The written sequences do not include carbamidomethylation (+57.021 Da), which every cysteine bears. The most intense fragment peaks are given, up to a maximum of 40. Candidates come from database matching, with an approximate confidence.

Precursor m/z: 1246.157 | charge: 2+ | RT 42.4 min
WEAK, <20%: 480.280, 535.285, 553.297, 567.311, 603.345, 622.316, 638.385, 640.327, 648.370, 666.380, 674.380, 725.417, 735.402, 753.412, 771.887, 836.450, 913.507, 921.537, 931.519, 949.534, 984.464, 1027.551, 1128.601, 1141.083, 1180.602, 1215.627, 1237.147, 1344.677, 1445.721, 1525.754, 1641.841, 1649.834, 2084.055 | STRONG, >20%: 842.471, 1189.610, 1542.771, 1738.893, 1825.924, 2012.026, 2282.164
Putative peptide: LPPTASVSPVPTESTNAPAAGSAIQK
Estimated confidence: 99%
Other candidates: nothing close
PTMs: none
Elemental formula: C108H179N29O38
Theoretical neutral mass: 2490.2966 Da
Bond coverage: 17 of 25
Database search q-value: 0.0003
Protein match: Nucleic acid binding protein (LOC102601596, M1CKN2)
Protein positions: 81-106
Fragment annotation: 603.35 y6, 674.38 y7, 842.47 y9, 913.51 y10, 1027.55 y11, 1128.60 y12, 1215.63 y13, 1344.68 y14, 1445.72 y15, 1542.77 y16, 771.89 y16²⁺, 1641.84 y17, 1738.89 y18, 1825.92 y19, 2012.03 y21, 1141.08 y24²⁺, 1189.61 y25²⁺, 480.28 b5, 567.31 b6, 666.38 b7, 753.41 b8, 949.53 b10, 1649.83 b17, 1525.75 y16-NH3, 1180.60 y25-H2O²⁺, 648.37 b7-H2O, 735.40 b8-H2O, 931.52 b10-H2O, 638.39 a7, 725.42 a8, 921.54 a10, 1237.15 parent-H2O²⁺, 553.30 int PPTASV

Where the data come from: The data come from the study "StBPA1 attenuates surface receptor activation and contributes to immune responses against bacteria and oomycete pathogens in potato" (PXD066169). Sample origin: Solanum tuberosum. Recorded for this sample: material: recombinant protein (GST-StBPA) in vitro kinase reaction; treatment: MBP-StBAK1 kinase domain. Protease for the digest: trypsin. MS/MS acquired on Q Exactive.